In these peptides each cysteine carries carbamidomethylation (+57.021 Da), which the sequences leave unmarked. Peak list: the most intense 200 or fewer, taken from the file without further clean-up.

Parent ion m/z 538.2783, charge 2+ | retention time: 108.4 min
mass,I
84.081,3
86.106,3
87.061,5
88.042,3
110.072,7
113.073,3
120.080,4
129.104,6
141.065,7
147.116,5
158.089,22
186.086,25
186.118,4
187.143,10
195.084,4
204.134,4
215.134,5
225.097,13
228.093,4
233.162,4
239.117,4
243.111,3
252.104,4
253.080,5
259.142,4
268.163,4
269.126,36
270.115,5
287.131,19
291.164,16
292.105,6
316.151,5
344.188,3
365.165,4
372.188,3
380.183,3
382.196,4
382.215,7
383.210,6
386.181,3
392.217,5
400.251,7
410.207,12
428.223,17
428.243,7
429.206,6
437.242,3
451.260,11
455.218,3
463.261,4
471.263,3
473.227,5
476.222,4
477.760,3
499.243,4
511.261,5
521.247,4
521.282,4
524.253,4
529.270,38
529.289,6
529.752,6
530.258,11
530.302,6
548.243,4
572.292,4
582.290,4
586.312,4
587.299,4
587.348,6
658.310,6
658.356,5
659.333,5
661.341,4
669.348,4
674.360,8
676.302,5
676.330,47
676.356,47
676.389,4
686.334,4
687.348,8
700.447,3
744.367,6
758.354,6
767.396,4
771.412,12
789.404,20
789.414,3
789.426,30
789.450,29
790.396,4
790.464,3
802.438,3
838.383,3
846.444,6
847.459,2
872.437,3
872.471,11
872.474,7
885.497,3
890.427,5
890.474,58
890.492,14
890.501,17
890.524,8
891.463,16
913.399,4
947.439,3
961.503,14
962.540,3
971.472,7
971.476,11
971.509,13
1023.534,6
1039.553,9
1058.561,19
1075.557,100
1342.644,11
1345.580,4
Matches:
1. NATLFTHSGK (confidence 99%)
Modifications: none; Chemical formula: C47H74N14O15; Backbone bonds with an ion: 9 of 9; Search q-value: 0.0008; Source protein: Queuine tRNA-ribosyltransferase (tgt, O08314); Taxon: Helicobacter pylori; Measured neutral mass: 1074.542 Da; Order not shown by the fragments: none
Peak identities:
| m/z | ion |
|---|---|
| 147.12 | y(1) |
| 204.13 | y(2) |
| 291.16 | y(3) |
| 428.22 | y(4) |
| 529.27 | y(5) |
| 676.33 | y(6) |
| 789.43 | y(7) |
| 890.47 | y(8) |
| 961.50 | y(9) |
| 186.09 | b(2) |
| 287.13 | b(3) |
| 872.44 | b(8) |
| 410.21 | y(4)-H2O |
| 511.26 | y(5)-H2O |
| 771.41 | y(7)-H2O |
| 872.47 | y(8)-H2O |
| 269.13 | b(3)-H2O |
| 382.22 | b(4)-H2O |
| 530.26 | b(5)-NH3 |
| 767.40 | b(7)-H2O |
| 158.09 | a(2) |
| 259.14 | a(3) |
| 386.18 | internal FTH |
| 84.08 | immonium K-NH3 |
| 110.07 | immonium H |
| 120.08 | immonium F |

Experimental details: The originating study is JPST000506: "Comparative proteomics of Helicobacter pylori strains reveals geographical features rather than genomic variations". Sample details: organism: Helicobacter pylori. The protease used was trypsin.